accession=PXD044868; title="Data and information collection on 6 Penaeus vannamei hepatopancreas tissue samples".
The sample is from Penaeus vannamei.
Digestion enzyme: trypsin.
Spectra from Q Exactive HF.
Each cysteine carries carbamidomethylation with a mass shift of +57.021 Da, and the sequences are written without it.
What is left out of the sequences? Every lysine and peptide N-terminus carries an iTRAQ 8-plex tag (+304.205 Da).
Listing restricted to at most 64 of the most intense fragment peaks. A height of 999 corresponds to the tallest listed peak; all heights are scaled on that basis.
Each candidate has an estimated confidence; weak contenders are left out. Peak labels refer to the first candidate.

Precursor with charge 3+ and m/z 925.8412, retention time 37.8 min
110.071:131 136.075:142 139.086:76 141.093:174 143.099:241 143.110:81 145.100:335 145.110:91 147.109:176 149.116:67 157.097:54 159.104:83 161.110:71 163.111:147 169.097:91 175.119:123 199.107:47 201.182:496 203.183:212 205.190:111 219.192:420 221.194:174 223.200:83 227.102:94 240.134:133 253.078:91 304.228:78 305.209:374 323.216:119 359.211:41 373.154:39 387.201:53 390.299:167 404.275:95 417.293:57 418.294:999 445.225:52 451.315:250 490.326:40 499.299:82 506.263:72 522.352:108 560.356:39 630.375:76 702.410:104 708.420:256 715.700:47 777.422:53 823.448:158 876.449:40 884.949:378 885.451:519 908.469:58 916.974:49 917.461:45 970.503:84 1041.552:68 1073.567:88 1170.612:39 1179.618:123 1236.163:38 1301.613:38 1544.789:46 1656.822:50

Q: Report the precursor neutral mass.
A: Evaluating 3 × (m/z − 1.00728) gives 2774.502 Da.

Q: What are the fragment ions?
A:
390.299  a1
418.294  b1
451.315  y1
522.352  y2
560.356  b5(2+)
630.375  b3
702.410  PDGK internal
708.420  y4
823.448  y5
970.503  y6
1041.552  y7
1073.567  y14(2+)
1170.612  y8-H2O
1179.618  y16(2+)
1656.822  y12

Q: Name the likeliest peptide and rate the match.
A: IPDGKPENQFAFN(deam)GEAK (0.99)